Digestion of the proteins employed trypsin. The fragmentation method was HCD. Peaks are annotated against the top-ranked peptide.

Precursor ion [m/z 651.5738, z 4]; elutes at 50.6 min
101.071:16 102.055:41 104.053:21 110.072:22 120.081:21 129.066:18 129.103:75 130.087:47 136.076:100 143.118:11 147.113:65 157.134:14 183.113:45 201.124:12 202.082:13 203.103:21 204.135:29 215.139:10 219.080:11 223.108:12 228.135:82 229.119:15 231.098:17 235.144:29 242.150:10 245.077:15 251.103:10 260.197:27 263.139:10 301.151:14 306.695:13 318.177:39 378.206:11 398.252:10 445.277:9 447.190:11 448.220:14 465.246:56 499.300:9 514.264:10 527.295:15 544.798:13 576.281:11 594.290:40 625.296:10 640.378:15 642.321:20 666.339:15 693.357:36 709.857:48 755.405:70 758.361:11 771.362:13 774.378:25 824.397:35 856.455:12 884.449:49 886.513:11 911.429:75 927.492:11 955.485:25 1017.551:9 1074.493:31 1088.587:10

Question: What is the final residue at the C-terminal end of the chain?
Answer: The residue is lysine (K).

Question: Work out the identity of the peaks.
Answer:
147.113: y1 +K
260.197: y2 +L
445.277: y4 +NA
886.513: y8
1017.551: y9 +M
1088.587: y10 +A
544.798: y10^2
666.339: y12^2 +NE
709.857: y13^2 +S
774.378: y14^2 +E
242.150: b2 +LQ
398.252: b3 +R
527.295: b4 +E
640.378: b5 +L
755.405: b6 +D
378.206: b6^2
884.449: b7 +E
955.485: b8 +A
129.103: y1-H2O
130.087: y1-NH3
499.300: a4
856.455: a7
927.492: a8
514.264: int(RELD)
101.071: imm. Q
102.055: imm. E
104.053: imm. M

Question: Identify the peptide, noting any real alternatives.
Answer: {"LQRELDEATESNEAMGREVNALK": "99%"}
Probable second peptide in the scan: GAVYSMVEFNGK, charge 2, m/z 651.31; its peaks: b2 129.066, y2 204.135, b3 228.135, y3 318.177, y4 465.246, y5 594.290, y6 693.357, y7 824.397, y8 911.429, y9 1074.493